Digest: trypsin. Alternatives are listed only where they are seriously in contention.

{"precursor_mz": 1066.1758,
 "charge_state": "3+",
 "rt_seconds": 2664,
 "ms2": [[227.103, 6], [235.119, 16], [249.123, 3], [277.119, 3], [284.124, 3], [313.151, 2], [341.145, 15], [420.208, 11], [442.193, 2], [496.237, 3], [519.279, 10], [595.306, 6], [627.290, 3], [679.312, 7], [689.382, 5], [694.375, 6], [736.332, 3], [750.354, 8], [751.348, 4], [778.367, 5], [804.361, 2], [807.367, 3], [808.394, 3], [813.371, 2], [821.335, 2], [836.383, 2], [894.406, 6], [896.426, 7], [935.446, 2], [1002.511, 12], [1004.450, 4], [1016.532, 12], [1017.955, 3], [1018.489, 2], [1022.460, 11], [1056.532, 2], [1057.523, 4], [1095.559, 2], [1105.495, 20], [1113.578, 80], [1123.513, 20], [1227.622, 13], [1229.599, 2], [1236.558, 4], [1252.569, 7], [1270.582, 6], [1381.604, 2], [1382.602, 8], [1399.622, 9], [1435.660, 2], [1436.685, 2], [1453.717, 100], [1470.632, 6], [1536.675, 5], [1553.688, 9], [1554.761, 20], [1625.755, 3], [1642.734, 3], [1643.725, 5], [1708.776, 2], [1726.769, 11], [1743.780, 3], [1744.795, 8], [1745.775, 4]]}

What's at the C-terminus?
Lysine, written K.

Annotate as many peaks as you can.
227.103 (int. PE); 235.119 (b2); 249.123 (int. TF); 277.119 (int. FE); 313.151 (int. PGTG); 341.145 (int. PEN); 420.208 (y4); 442.193 (int. TPEN); 496.237 (int. PPTEA); 519.279 (y5); 595.306 (int. PPTEAV); 679.312 (b8); 689.382 (y7); 750.354 (b9); 807.367 (b10); 813.371 (b18-NH3++); 894.406 (b11); 1004.450 (b12-H2O); 1016.532 (y10); 1022.460 (b12); 1095.559 (y11-H2O); 1105.495 (b13-H2O); 1113.578 (y11); 1123.513 (b13); 1227.622 (y12); 1252.569 (b14-H2O); 1270.582 (b14); 1381.604 (b15-H2O); 1382.602 (b15-NH3); 1399.622 (b15); 1436.685 (y14-NH3); 1453.717 (y14); 1553.688 (b17-H2O); 1554.761 (y15); 1642.734 (b18); 1643.725 (b18 13C); 1726.769 (b19-NH3); 1743.780 (b19)

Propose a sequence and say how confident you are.
HPGTGGTAAGSQTFEATATPENPPTEAVVSDAK - 99%